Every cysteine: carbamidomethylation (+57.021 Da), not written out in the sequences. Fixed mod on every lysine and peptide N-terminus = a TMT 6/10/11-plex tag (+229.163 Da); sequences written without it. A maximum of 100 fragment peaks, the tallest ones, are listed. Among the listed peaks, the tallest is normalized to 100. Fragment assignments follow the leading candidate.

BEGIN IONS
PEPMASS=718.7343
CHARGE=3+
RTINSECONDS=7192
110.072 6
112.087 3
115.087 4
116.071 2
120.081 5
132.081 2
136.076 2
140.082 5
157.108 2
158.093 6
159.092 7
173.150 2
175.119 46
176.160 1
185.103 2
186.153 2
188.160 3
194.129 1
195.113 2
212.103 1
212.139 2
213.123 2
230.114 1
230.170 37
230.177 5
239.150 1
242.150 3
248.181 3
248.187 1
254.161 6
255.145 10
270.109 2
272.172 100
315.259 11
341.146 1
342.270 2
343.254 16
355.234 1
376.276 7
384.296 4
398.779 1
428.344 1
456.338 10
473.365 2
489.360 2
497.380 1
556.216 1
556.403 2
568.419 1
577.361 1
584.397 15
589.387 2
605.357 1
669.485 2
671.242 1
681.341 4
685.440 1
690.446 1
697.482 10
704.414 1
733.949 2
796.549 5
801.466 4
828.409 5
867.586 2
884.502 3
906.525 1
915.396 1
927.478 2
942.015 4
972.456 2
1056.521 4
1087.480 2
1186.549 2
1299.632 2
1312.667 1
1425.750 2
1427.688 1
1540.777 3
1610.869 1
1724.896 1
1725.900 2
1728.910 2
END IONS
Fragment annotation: y1 = 175.119, y2 = 272.172, b1 = 343.254, b2 = 456.338, b3 = 584.397, b4 = 697.482, b5 = 796.549, b6 = 867.586, b12^2 = 733.949, b14^2 = 884.502, b15^2 = 942.015, y1-18 = 157.108, y1-17 = 158.093, y2-18 = 254.161, y2-17 = 255.145, a1 = 315.259, a2 = 428.344, a3 = 556.403, a4 = 669.485, int(ATG-18) = 212.103, int(ATG) = 230.114, int(LQ) = 242.150, int(LQL) = 355.234, R-17 immonium = 112.087, W immonium = 159.092, tag ion = 230.170
Best match: ILQLVATGAVRDWDDPR
Est. probability: 0.99
Molecular formula: C93[13C]4H157N26[15N]O28; Matched intensity: 71%; Backbone bonds with an ion: 10 of 16; From protein: Glutamine--tRNA ligase (QARS1, P47897); Protein's organism: Homo sapiens; Order not fixed by the main ion series: T7-D12, W13-D14

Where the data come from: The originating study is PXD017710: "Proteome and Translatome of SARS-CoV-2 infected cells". The analysed material came from Homo sapiens. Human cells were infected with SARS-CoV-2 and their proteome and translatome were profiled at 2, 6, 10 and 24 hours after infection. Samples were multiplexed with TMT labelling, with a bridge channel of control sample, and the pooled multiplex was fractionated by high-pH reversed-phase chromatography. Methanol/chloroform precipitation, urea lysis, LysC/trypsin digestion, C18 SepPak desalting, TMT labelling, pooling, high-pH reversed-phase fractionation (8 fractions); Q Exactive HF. Experimental condition: run type: fraction series; material: cells; fraction: 6. Digestion: trypsin. Fragmentation: HCD; instrument: Q Exactive HF.